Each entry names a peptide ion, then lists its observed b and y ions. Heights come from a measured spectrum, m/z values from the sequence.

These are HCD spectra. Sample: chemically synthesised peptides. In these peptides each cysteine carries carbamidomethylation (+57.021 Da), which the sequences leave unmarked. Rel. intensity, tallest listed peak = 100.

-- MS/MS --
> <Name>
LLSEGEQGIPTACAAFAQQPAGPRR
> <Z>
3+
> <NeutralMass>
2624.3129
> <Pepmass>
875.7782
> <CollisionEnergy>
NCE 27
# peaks
227.175	11 [b2],
314.207	4 [b3],
327.196	2 [y6^2+],
443.250	2 [b4],
629.314	2 [b6],
715.359	2 [y13^2+],
750.878	2 [y14^2+],
757.373	2 [b7],
801.402	2 [y15^2+],
814.394	3 [b8],
849.928	100 [y16^2+],
906.470	8 [y17^2+],
927.478	3 [b9],
934.981	37 [y18^2+],
999.010	19 [y19^2+],
1063.532	7 [y20^2+],
1092.042	22 [y21^2+],
1156.564	7 [y22^2+],
1200.080	21 [y23^2+]

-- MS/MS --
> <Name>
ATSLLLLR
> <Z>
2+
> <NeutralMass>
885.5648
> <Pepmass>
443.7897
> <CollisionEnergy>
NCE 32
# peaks
173.092	18 [b2],
175.119	22 [y1],
257.689	1 [y4^2+],
260.124	2 [b3],
288.203	14 [y2],
373.208	1 [b4],
401.287	42 [y3],
514.371	77 [y4],
627.455	31 [y5],
714.487	100 [y6],
815.535	7 [y7]

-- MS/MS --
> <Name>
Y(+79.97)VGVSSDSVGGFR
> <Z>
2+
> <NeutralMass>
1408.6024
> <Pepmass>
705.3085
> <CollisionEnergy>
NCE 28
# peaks
175.119	2 [y1],
343.105	29 [b2],
379.209	2 [y3],
400.127	33 [b3],
436.230	11 [y4],
456.215	2 [y9^2+],
499.195	6 [b4],
534.259	1 [y11^2+],
535.299	3 [y5],
583.794	2 [y12^2+],
586.227	2 [b5],
622.331	12 [y6],
737.358	9 [y7],
824.390	19 [y8],
911.422	100 [y9],
1010.490	10 [y10],
1067.512	73 [y11]

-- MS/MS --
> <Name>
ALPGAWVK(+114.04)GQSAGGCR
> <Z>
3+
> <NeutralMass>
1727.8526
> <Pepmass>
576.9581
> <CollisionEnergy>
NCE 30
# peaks
175.119	5 [y1],
185.128	17 [b2],
225.100	1 [y4^2+],
260.618	2 [y5^2+],
304.134	3 [y6^2+],
335.150	1 [y2],
368.164	2 [y7^2+],
392.171	6 [y3],
396.674	1 [y8^2+],
410.240	2 [b5],
449.193	51 [y4],
517.743	30 [y9^2+],
520.230	34 [y5],
567.278	14 [y10^2+],
607.262	65 [y6],
660.317	9 [y11^2+],
695.836	6 [y12^2+],
724.347	10 [y13^2+],
735.320	9 [y7],
772.873	100 [y14^2+],
792.342	57 [y8],
1034.480	17 [y9],
1133.548	8 [y10],
1319.627	2 [y11]

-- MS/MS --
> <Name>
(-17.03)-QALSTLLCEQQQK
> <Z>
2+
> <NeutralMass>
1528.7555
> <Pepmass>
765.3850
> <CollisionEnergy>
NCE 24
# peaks
147.113	14 [y1],
275.171	13 [y2],
296.160	21 [b3],
383.193	10 [b4],
403.230	17 [y3],
467.227	9 [y7^2+],
484.240	15 [b5],
523.769	7 [y8^2+],
531.289	16 [y4],
574.292	8 [y9^2+],
597.324	40 [b6],
617.808	15 [y10^2+],
660.331	25 [y5],
674.350	8 [y11^2+],
710.408	34 [b7],
820.362	100 [y6],
870.439	4 [b8],
933.446	86 [y7],
999.482	2 [b9],
1046.530	30 [y8],
1147.578	11 [y9],
1234.610	3 [y10],
1255.599	2 [b11],
1383.657	2 [b12]

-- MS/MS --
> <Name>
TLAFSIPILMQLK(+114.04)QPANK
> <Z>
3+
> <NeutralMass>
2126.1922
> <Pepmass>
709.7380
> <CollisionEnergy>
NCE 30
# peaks
147.113	5 [y1],
215.139	72 [b2],
261.156	9 [y2],
286.176	30 [b3],
332.193	4 [y3],
429.246	47 [y4],
433.245	3 [b4],
520.277	2 [b5],
520.796	2 [y8^2+],
557.304	12 [y5],
586.316	2 [y9^2+],
633.361	4 [b6],
642.858	7 [y10^2+],
747.927	100 [y12^2+],
799.442	17 [y6],
804.469	12 [y13^2+],
847.985	6 [y14^2+],
912.526	15 [y7],
921.519	10 [y15^2+],
957.037	12 [y16^2+],
1040.585	15 [y8],
1171.625	19 [y9],
1284.709	10 [y10],
1397.793	2 [y11],
1494.846	30 [y12]